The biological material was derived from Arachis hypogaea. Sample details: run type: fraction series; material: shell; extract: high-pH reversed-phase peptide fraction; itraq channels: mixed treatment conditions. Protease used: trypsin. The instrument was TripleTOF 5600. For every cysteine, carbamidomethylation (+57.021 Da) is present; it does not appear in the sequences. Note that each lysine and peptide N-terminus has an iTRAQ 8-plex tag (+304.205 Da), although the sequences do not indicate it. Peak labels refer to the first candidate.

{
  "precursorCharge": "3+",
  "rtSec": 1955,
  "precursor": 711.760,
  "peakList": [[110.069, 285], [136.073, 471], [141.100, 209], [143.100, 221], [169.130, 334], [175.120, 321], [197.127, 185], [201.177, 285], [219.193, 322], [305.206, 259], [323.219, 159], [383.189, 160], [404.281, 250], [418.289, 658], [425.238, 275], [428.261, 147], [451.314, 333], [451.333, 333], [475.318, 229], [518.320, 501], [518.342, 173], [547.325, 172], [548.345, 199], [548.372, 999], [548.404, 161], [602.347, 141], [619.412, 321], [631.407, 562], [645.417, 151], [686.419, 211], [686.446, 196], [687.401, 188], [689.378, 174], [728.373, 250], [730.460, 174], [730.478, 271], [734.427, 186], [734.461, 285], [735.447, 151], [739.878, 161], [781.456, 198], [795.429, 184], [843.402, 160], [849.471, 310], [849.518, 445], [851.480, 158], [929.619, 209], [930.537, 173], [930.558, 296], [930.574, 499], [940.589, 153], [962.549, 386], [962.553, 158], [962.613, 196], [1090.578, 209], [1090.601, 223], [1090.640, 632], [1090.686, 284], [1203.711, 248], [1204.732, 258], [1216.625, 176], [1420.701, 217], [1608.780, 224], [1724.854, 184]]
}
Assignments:
- y1, 451.31
- y2, 548.37
- y3, 619.41
- y4, 734.43
- y6, 930.56
- y11++, 781.46
- b1, 418.29
- b2, 475.32
- b4, 686.42
- b5, 849.47
- b6, 962.55
- b7, 1090.60
- b8, 1203.71
- internal PVN(+0.98)A, 383.19
- internal IPVN(+0.98), 425.24
- immonium Y, 136.07
Interpretation: LGPNYLQIPVN(+0.98)APK
Posterior probability: 0.70
Alternative assignments: LGPNYLQLPVN(+0.98)APK (confidence 0.30)
Measured neutral mass: 2132.258 Da